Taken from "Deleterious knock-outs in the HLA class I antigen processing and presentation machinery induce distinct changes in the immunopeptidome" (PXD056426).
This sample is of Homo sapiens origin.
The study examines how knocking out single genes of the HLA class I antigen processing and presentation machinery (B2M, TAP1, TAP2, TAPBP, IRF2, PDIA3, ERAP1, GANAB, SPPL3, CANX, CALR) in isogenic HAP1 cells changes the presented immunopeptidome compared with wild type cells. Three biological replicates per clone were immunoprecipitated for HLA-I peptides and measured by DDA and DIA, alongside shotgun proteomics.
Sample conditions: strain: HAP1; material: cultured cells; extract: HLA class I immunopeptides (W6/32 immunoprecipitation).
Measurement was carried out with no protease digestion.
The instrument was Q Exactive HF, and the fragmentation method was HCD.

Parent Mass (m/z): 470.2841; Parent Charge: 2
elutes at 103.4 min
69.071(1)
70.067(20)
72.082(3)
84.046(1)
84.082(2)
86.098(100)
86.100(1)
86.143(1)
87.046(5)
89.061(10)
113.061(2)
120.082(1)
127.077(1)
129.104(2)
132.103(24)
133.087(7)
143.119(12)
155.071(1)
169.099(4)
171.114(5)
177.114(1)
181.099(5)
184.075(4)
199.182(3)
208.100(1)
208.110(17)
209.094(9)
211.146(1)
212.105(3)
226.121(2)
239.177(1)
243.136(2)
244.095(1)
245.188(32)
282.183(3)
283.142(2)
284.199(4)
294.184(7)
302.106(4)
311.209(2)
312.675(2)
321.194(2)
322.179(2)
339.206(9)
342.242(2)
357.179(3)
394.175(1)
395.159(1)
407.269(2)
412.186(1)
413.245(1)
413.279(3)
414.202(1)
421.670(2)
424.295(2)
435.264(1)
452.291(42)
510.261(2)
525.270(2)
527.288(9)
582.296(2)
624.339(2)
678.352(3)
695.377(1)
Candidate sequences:
1. GLIENPALL: very strong
Monoisotopic mass: 938.5437 Da
Mass error: +10.6 ppm
Bonds covered: 7 of 8
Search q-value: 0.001
Protein: NADH dehydrogenase [ubiquinone] 1 beta subcomplex subunit 4 (NDUFB4, O95168)
Position in protein: 58-66
Precursor neutral mass: 938.554 Da
Order taken from the database: G1-L2
Marked peaks:
* 132.103 = y1
* 245.188 = y2
* 413.279 = y4
* 171.114 = b2
* 284.199 = b3
* 413.245 = b4
* 527.288 = b5
* 624.339 = b6
* 695.377 = b7
* 510.261 = b5-NH3
* 678.352 = b7-NH3
* 143.119 = a2
* 169.099 = int(PA)
* 212.105 = int(NP)
* 243.136 = int(IE)
* 244.095 = int(EN)
* 282.183 = int(PAL)
* 283.142 = int(NPA)
* 357.179 = int(IEN)
* 412.186 = int(ENPA)
* 70.067 = imm P
* 84.046 = imm E-H2O
* 86.098 = imm L/I